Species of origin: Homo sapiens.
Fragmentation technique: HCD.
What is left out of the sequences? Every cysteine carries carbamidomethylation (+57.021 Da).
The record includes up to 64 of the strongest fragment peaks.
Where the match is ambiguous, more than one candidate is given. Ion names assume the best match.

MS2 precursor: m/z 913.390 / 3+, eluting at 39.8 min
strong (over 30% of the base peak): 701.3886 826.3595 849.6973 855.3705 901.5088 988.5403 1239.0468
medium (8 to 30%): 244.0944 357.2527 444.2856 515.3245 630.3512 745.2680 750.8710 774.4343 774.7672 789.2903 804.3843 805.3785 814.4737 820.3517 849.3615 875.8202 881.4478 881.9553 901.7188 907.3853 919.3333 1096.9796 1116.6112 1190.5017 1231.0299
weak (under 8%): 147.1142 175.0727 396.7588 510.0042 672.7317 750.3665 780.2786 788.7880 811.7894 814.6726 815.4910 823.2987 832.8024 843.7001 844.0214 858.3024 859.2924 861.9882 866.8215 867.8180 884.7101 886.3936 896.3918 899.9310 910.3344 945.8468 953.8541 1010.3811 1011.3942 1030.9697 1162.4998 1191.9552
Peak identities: 147.1142: y1 | 175.0727: b2 | 244.0944: b3-H2O | 357.2527: y3 | 444.2856: y4 | 515.3245: y5 | 630.3512: y6 | 701.3886: y7 | 811.7894: b15++ | 814.4737: y8 | 826.3595: y23+++ | 855.3705: y24+++ | 875.8202: b16++ | 899.9310: y17++ | 901.5088: y9 | 907.3853: prec-H2O+++ | 910.3344: b17-H2O++ | 919.3333: b17++ | 953.8541: b18-H2O++ | 988.5403: y10 | 1010.3811: b19-H2O++ | 1116.6112: y11 | 1190.5017: y22++
Candidate peptides:
1. SSSPGMMDM[Oxidation]HDDNSNQSSIADASPIK, probability 55%
2. SSSPGMM[Oxidation]DMHDDNSNQSSIADASPIK, probability 25%
3. SSSPGM[Oxidation]MDMHDDNSNQSSIADASPIK, probability 20%
The peaks do not settle the modification site.
Protein's organism: Homo sapiens
Precursor neutral mass: 2737.148 Da